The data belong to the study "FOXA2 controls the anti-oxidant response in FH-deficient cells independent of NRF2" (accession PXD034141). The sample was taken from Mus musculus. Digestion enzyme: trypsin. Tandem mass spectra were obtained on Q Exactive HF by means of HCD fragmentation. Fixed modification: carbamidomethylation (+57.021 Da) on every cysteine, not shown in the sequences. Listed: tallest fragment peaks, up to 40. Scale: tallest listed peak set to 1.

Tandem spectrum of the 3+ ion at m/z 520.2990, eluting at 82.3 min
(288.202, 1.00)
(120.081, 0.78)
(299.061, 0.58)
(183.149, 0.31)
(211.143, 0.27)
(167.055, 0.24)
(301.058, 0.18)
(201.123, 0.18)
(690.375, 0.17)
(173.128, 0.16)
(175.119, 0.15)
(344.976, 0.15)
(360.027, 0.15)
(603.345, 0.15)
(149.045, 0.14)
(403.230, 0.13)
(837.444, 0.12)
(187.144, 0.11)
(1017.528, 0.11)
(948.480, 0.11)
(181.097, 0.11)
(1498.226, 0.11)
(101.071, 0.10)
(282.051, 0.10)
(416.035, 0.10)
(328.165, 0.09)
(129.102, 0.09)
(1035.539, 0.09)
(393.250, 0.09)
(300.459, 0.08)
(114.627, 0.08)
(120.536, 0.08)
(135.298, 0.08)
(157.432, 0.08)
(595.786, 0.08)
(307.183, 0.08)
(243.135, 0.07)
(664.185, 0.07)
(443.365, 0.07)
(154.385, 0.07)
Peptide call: ISLPLPTFSSLN[Deamidated]LR
Confidence: 0.99
Elemental formula: C72H119N17O21; Error: -0.9 ppm; Bonds covered: 8 of 13; Species: Mus musculus; Neutral mass: 1557.875 Da; Residues the ladder does not order: I1-S2, L3-L5, P6-T7, S10-L11
Interpreted peaks: y2 288.202, imm(F) 120.081, internal-LP-CO 183.149, internal-LP 211.143, b2 201.123, y6 690.375, a2 173.128, y1 175.119, y5 603.345, y3 403.230, y7 837.444, y9-H2O 1017.528, y9 1035.539, b4-H2O 393.250